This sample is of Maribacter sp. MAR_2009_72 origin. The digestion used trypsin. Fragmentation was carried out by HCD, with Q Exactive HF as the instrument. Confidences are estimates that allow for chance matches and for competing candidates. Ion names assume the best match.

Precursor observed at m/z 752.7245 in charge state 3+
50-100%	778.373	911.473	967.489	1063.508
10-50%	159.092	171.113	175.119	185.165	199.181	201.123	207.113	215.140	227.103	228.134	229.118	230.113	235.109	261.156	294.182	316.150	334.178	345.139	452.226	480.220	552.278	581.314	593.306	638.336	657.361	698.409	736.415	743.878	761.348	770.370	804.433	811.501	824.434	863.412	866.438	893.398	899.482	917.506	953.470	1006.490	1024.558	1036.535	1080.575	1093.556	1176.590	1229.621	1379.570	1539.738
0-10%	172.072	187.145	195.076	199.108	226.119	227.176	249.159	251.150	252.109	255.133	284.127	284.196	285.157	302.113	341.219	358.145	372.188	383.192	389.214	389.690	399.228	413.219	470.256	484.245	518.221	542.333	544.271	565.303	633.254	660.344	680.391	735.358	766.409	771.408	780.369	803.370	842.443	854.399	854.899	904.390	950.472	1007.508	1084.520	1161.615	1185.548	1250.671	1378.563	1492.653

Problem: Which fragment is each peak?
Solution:
ion	m/z
y2 +NK	261.156
y3 +Q	389.214
y4 +Y	552.278
y6 +PE	778.373
y6(2+)	389.690
y7 +D	893.398
y8 +I	1006.490
y9 +G	1063.508
y10 +I	1176.590
b5	544.271
b6 +I	657.361
b7 +F	804.433
b8 +Y	967.489
b8(2+)	484.245
b9 +L	1080.575
b11 +IG	1250.671
y3-17	372.188
y6-17	761.348
b8-17	950.472
LIG internal	284.196
GIDP internal	383.192
PEYQ internal	518.221

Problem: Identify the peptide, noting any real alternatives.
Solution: NSKDVIFYLIGIDPEYQNK, very high, 99%

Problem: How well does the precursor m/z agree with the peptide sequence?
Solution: The expected m/z is 752.7231, making the error +1.9 ppm.

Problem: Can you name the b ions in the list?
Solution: b5, b6, b7, b8, b9 and b11.

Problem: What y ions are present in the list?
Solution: y2, y3, y4, y6, y7, y8, y9 and y10.

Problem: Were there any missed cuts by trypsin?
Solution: The number of missed sites is 1: after K3.